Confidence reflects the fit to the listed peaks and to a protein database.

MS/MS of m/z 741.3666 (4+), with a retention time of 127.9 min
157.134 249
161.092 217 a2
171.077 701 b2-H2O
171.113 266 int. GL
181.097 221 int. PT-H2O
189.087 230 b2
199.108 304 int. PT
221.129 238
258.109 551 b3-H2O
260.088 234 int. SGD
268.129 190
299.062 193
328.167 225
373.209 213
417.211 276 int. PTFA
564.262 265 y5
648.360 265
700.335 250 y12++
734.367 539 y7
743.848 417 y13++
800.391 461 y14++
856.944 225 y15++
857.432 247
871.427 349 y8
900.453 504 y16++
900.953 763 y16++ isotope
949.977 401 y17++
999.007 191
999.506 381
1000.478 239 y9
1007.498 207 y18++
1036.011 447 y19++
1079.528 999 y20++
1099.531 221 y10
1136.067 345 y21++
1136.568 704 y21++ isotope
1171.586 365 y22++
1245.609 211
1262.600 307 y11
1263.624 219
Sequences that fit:
- STSPTFALSGDVSLLSHYVEHGLSQSDK	almost certain
PTMs: none
Calculated mass: 2961.4356 Da
Precursor mass error: +0.6 ppm
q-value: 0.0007
Termini: one end was not made by the enzyme

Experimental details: Conditions of this sample: organism: Bdellovibrio bacteriovorus; material: cells; extract: whole cell extract; method: Q Exactive, HCD, 120 min gradient. Digestion enzyme: trypsin. Fragmentation method: HCD.